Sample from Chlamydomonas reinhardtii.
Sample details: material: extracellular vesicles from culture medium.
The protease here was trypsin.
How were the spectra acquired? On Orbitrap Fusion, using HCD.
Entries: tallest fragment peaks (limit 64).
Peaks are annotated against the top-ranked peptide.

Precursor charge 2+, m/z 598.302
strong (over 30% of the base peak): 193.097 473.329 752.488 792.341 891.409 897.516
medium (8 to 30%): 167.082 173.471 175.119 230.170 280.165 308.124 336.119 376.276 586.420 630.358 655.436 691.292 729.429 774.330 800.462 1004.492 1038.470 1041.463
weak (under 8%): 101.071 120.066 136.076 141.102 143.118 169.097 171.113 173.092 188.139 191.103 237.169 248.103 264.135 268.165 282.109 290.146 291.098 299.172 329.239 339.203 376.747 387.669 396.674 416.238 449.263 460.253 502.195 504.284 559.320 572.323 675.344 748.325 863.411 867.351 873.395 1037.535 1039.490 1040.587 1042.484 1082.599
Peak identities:
175.119 y1
867.351 y6
329.239 b1
230.170 cleaved tag
Best hit: (tmt)-VVLC(cam)C(cam)C(cam)R (prob. 0.80)
Neutral mass: 1194.589 Da